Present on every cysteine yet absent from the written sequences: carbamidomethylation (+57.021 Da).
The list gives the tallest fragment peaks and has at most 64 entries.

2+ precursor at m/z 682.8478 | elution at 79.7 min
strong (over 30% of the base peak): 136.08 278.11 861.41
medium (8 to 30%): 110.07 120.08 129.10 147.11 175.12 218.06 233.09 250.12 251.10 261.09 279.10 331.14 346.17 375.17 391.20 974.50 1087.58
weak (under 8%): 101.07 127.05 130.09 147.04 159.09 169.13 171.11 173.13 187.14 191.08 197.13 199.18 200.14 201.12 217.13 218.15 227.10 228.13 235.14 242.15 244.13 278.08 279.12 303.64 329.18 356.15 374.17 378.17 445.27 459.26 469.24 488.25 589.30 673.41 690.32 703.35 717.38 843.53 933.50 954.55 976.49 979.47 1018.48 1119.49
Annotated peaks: b2 278.11 | imm(Y) 136.08 | y8 861.41 | y9 974.50 | y3 375.17 | b2-NH3 261.09 | b3 391.20 | y1-H2O 129.10 | y1 147.11 | a2 250.12 | y10 1087.58 | y4 488.25 | NI internal 228.13 | y1-NH3 130.09 | NI-CO internal 200.14 | y5 589.30 | b3-NH3 374.17 | LG internal 171.11 | y2 244.13 | NTI internal 329.18 | y6 703.35 | y2-NH3 227.10
Putative peptide: YNILGTNTIMD(-h2o)K (high, 90%)
Chemical formula: C60H97N15O19S | Precursor error: +0.3 ppm | Bonds covered: 9 of 11 | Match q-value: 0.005 | Protein match: Heterogeneous nuclear ribonucleoprotein U (HNRNPU, Q00839)

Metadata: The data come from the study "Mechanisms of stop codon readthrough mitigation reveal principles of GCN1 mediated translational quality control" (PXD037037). Species listed for the study: Caenorhabditis elegans and Homo sapiens. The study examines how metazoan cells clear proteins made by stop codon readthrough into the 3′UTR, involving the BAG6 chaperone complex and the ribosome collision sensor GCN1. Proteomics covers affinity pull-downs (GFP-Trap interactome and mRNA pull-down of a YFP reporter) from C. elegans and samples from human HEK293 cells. Worm lysates were used for GFP-Trap or UV-crosslinked biotinylated-probe mRNA pull-down. Bound proteins were digested on-bead with the iST kit (trypsin) and measured label-free on a Q Exactive HF. Proteolysis: trypsin. Peptides were fragmented with HCD and the spectra were recorded on Q Exactive HF.